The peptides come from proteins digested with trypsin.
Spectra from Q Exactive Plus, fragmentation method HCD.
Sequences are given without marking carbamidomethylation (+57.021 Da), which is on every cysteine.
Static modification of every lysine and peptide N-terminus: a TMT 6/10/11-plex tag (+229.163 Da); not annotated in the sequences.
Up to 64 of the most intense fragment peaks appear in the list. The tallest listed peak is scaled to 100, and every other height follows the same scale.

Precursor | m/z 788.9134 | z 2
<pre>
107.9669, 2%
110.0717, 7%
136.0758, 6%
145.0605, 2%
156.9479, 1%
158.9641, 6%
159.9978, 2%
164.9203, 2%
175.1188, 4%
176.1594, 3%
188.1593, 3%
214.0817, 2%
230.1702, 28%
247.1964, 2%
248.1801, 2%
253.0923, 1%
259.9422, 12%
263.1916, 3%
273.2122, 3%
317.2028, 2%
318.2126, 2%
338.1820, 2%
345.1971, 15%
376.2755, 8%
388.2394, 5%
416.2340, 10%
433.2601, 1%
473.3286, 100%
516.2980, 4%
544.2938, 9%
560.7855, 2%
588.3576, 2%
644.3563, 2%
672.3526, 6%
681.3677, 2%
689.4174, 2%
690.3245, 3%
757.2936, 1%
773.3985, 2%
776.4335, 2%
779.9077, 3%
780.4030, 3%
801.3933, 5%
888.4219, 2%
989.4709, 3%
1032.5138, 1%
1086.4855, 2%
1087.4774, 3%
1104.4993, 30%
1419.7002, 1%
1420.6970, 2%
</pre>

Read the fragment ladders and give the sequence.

With m/z 788.9134 and charge 2+, the precursor has a neutral mass of 1575.812 Da.

y ladder from the C-terminus, baseline water + proton = 19.018:
y1 376.2755: +357.2577 = K(+229.16)
y2 473.3286: +97.0531 = P
y3 588.3576: +115.0290 = D
y5 776.4335: +188.0759 = tentatively G + M, or S + T, order unknown
Mass difference, last y ion to MH+: 800.39 = residues left unassigned

b ladder, starting at 1.007 for a proton, read from the N-terminus:
b1 345.1971: +344.1898 = D with the terminal +229.16
b2 416.2340: +71.0369 = A
b3 544.2938: +128.0598 = Q
b4 672.3526: +128.0588 = Q
b5 801.3933: +129.0407 = E
b6 888.4219: +87.0286 = S
b7 989.4709: +101.0490 = T
b8 1104.4993: +115.0284 = D
Difference between MH+ less water and the last b ion: 454.31 = tentatively K(+229.16) + P, order unknown

We match the spectrum to DAQQESTDPK, calculated mass 1575.815 Da.

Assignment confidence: confident
Annotated peaks:
whole tag 230.1702
a1+ 317.2028
b1+ 345.1971
y1+ 376.2755
a2+ 388.2394
b2+ 416.2340
y2+ 473.3286
a3+ 516.2980
b3+ 544.2938
y3+ 588.3576
a4+ 644.3563
b4+ 672.3526
a5+ 773.3985
y5+ 776.4335
precursor-H2O++ 779.9077
precursor-NH3++ 780.4030
b5+ 801.3933
b6+ 888.4219
b7+ 989.4709
b8-H2O+ 1086.4855
b8-NH3+ 1087.4774
b8+ 1104.4993